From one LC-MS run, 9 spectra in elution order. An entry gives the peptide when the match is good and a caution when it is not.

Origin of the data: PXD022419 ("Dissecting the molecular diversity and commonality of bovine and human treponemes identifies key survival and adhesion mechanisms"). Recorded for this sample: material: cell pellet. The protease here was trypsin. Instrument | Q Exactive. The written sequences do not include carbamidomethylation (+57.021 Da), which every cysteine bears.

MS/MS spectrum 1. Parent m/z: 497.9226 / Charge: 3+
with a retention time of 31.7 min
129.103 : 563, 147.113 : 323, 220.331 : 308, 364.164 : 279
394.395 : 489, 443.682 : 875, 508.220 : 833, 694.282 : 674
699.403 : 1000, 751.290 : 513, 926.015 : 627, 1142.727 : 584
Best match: KGETLGLVGESGCGK
How sure: weak, 45%
Competing matches: KGETLGIVGESGCGK, weak, 45%
I/L variants: identical fragment masses.
Fragment ions, assuming the first:
| m/z | ion |
|---|---|
| 129.103 | y1-H2O |
| 147.113 | y1 |
| 364.164 | y3 |
| 508.220 | y5 |
| 694.282 | y7 |
| 699.403 | b7 |

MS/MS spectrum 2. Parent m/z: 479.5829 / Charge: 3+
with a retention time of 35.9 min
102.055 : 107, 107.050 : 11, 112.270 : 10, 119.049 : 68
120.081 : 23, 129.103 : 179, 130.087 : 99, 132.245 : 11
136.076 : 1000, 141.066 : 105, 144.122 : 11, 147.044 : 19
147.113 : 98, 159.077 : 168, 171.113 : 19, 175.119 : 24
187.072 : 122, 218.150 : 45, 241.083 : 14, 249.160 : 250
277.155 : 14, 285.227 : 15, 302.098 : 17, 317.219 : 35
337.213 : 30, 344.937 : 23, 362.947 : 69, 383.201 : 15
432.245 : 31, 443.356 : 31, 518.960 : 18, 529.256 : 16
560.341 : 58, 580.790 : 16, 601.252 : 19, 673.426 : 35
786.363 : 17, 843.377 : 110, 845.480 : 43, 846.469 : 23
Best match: YLGEEGDIKDVAK
How sure: very strong, 99%
Modifications: none
Molecular formula: C63H101N15O23
Monoisotopic mass: 1435.7195 Da
Protein: Large ribosomal subunit protein bL9 (rplI, A0AA87NP64)
Order not shown by the fragments: Y1-L2, G3-E5, G6-D7
Fragment ions:
| m/z | ion |
|---|---|
| 102.055 | imm(E) |
| 129.103 | y1-H2O |
| 130.087 | y1-NH3 |
| 136.076 | imm(Y) |
| 147.113 | y1 |
| 159.077 | GE-CO internal |
| 171.113 | LG internal |
| 187.072 | GE internal |
| 218.150 | y2 |
| 249.160 | a2 |
| 277.155 | b2 |
| 302.098 | EGD internal |
| 317.219 | y3 |
| 337.213 | y6++ |
| 432.245 | y4 |
| 560.341 | y5 |
| 580.790 | y11++ |
| 673.426 | y6 |
| 845.480 | y8 |

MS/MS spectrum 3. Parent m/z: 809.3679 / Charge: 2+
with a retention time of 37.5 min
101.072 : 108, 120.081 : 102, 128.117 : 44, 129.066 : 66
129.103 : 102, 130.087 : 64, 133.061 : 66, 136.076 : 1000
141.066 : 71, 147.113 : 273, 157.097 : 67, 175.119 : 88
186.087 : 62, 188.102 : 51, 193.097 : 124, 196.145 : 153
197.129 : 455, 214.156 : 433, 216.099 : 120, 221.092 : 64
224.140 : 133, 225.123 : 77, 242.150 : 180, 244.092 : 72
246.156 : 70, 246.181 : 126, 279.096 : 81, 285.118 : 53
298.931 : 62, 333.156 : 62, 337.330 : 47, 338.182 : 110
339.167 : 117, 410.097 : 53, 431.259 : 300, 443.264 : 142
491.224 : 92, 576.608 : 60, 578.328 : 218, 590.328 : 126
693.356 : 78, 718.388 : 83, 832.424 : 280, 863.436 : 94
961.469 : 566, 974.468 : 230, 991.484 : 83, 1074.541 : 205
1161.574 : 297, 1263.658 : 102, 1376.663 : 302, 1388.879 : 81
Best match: VGYDQQM(+15.99)SDFGQVK
How sure: strong, 90%
Modifications: oxidation on M7
Molecular formula: C69H104N18O25S
Monoisotopic mass: 1616.7141 Da
Protein: Benzoyl-CoA reductase, subunit C (HMPREF9195_01437, A0AA87NRR8)
Order not shown by the fragments: V1-G2, Y3-S8, G11-Q12
Fragment ions:
| m/z | ion |
|---|---|
| 101.072 | imm(Q) |
| 120.081 | imm(F) |
| 129.103 | a2 |
| 130.087 | y1-NH3 |
| 136.076 | imm(Y) |
| 147.113 | y1 |
| 157.097 | b2 |
| 246.181 | y2 |
| 333.156 | FGQ internal |
| 431.259 | y4 |
| 578.328 | y5 |
| 693.356 | y6 |
| 991.484 | y9-CH4SO |
Another precursor seems to contribute: QLNTSIENQASSVAR, 2+, precursor 809.42. Ions: y1 175.119, b2 242.150, y2 246.156, y6 590.328, y7 718.388, y8 832.424, y9 961.469

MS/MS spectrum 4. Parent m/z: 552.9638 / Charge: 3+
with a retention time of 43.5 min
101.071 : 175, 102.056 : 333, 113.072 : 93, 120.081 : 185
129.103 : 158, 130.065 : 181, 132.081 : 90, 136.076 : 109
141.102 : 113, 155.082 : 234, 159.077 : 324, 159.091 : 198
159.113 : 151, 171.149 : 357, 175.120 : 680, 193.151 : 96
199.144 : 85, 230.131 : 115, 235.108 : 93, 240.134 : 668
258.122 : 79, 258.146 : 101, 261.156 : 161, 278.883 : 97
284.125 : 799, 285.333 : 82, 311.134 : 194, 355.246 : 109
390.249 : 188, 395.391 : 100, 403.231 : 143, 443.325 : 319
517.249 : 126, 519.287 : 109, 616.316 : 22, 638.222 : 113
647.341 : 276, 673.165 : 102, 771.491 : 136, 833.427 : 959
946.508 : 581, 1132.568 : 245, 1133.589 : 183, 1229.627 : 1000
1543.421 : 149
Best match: ASVVAPGEIWQESKR
How sure: very strong, 99%
Modifications: none
Molecular formula: C73H117N21O23
Monoisotopic mass: 1655.8631 Da
Protein: Proline--tRNA ligase (proS, A0AA87NRP9)
Order not shown by the fragments: A1-S2, V4-A5, G7-E8, S13-K14
Fragment ions:
| m/z | ion |
|---|---|
| 101.071 | imm(Q) |
| 102.056 | imm(E) |
| 155.082 | PG internal |
| 159.077 | b2 |
| 159.091 | imm(W) |
| 171.149 | VV-CO internal |
| 175.120 | y1 |
| 199.144 | VV internal |
| 240.134 | b3-H2O |
| 258.146 | b3 |
| 284.125 | PGE internal |
| 390.249 | y3 |
| 519.287 | y4 |
| 647.341 | y5 |
| 833.427 | y6 |
| 946.508 | y7 |
| 1132.568 | y9 |
| 1229.627 | y10 |

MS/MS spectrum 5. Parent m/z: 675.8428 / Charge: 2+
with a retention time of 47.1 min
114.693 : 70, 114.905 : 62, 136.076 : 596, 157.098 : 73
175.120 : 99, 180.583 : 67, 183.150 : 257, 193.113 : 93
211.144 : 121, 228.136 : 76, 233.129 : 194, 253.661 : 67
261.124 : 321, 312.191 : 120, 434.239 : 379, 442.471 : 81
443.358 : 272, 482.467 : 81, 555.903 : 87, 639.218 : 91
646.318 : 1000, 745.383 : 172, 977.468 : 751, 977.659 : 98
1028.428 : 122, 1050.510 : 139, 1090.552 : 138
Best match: YPITMVPDTTGR
How sure: very strong, 99%
Modifications: none
Molecular formula: C59H95N15O19S
Monoisotopic mass: 1349.6649 Da
Protein: Lysine--tRNA ligase (lysS, A0AA87TFK7)
Order not shown by the fragments: Y1-P2, T4-M5, P7-D8, T9-G11
Fragment ions:
| m/z | ion |
|---|---|
| 136.076 | imm(Y) |
| 175.120 | y1 |
| 183.150 | PI-CO internal |
| 211.144 | PI internal |
| 233.129 | a2 |
| 261.124 | b2 |
| 312.191 | PIT internal |
| 434.239 | y4 |
| 646.318 | y6 |
| 745.383 | y7 |
| 977.468 | y9 |
| 1090.552 | y10 |

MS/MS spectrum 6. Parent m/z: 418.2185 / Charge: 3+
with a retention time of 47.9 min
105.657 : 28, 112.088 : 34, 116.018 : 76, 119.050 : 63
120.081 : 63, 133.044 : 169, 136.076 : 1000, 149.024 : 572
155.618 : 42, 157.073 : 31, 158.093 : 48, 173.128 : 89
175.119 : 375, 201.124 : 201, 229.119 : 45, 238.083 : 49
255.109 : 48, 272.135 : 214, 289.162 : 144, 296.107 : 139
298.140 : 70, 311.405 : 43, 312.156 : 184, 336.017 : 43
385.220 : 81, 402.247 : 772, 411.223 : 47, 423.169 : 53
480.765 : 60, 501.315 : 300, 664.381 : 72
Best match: LDTVCYVLNR
How sure: very strong, 99%
Modifications: only the fixed ones
Molecular formula: C54H89N15O17S
Monoisotopic mass: 1251.6282 Da
Protein: Late competence development protein ComFB (HMPREF9195_02176, A0AA87NK69)
Order not shown by the fragments: L1-D2, T3-C5
Fragment ions:
| m/z | ion |
|---|---|
| 112.088 | imm(R-NH3) |
| 133.044 | imm(C(cam)) |
| 136.076 | imm(Y) |
| 158.093 | y1-NH3 |
| 175.119 | y1 |
| 201.124 | a2 |
| 229.119 | b2 |
| 272.135 | y2-NH3 |
| 289.162 | y2 |
| 312.156 | b3-H2O |
| 385.220 | y3-NH3 |
| 402.247 | y3 |
| 411.223 | b4-H2O |
| 423.169 | VCY internal |
| 501.315 | y4 |
| 664.381 | y5 |

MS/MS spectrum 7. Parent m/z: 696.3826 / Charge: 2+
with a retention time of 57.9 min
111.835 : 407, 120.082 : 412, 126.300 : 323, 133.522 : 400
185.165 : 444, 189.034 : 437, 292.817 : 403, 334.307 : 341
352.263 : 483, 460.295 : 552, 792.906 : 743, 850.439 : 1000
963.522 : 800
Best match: VLDTIGFDAAITR
How sure: strong, 90%
Modifications: none
Molecular formula: C62H102N16O20
Monoisotopic mass: 1390.7456 Da
Protein: peptidoglycan glycosyltransferase (HMPREF9195_01813, A0AA87TED0)
Order not shown by the fragments: V1-T4, G6-A9, A10-R13
Fragment ions:
| m/z | ion |
|---|---|
| 120.082 | imm(F) |
| 185.165 | a2 |
| 460.295 | y4 |
| 850.439 | y8 |
| 963.522 | y9 |

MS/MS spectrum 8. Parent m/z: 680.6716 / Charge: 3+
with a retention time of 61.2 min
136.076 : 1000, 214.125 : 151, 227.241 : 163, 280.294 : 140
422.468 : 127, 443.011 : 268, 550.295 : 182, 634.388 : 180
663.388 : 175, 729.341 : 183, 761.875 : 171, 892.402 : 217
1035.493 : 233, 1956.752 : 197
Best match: KEDVDAAYIDEQLEVFR
How sure: strong, 90%
Modifications: none
Molecular formula: C90H138N22O32
Monoisotopic mass: 2038.9848 Da
Protein: Elongation factor Ts (tsf, A0AA87TEG1)
Order not shown by the fragments: K1-A7, D10-Q12, E14-R17
Fragment ions:
| m/z | ion |
|---|---|
| 136.076 | imm(Y) |
| 550.295 | y4 |
| 663.388 | y5 |
| 729.341 | b7 |
| 892.402 | b8 |
| 1035.493 | y8 |

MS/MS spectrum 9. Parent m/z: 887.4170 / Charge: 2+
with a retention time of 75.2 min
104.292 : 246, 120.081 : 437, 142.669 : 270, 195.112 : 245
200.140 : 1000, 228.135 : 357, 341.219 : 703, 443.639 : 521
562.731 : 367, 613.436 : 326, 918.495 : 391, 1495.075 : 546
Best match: NLLMFLCDAYEEQK
How sure: weak, 60%
Competing matches: anything else, weak, 40%
Fragment ions:
| m/z | ion |
|---|---|
| 120.081 | imm(F) |
| 200.140 | a2 |
| 228.135 | b2 |
| 341.219 | b3 |